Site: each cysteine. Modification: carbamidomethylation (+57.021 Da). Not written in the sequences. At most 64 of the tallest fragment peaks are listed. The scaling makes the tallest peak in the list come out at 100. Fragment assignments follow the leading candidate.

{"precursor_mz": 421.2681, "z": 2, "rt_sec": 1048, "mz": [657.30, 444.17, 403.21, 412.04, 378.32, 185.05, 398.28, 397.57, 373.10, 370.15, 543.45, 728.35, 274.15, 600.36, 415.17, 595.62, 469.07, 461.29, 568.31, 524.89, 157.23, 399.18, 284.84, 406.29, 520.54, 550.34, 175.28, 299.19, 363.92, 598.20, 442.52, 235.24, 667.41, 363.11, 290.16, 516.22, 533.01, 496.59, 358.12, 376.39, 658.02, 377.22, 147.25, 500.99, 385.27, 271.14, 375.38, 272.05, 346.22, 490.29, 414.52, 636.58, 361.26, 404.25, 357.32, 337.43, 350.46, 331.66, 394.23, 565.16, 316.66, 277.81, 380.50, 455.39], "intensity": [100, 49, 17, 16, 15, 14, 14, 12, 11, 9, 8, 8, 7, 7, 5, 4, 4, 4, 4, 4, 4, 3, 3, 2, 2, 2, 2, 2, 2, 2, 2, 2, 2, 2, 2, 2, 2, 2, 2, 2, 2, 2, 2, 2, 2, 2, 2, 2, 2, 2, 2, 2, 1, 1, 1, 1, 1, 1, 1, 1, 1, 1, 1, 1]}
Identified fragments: {"274.15": "y2", "373.10": "y3", "444.17": "y4", "543.45": "y5", "600.36": "y6", "657.30": "y7", "728.35": "y8", "185.05": "b2", "299.19": "b4", "398.28": "b5", "469.07": "b6", "568.31": "b7", "667.41": "b8", "550.34": "b7-H2O", "370.15": "a5", "412.04": "prec-H2O++", "399.18": "b5 isotope"}
Leading candidate: LAGGVAVVR
Assignment confidence: 0.99
Modified residues: none; Share of listed intensity explained: 66%; Source protein: Chaperonin GroEL (groEL, Q88YM5); Protein positions: 370-378; Residues whose order the peaks leave open: none

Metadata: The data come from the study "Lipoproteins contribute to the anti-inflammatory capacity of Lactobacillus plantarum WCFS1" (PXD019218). Organism of origin: Lactiplantibacillus plantarum WCFS1. Sample conditions: strain: WCFS1; material: culture supernatant proteins; medium: chemically defined medium; extract: TCA precipitation, SDS-PAGE gel slices; genotype: lgt deletion mutant; fraction: gel slice 1. The enzyme used for digestion was trypsin. Acquisition: CID on LTQ Orbitrap. Fragments were measured at unit resolution, so match them within 0.5 m/z.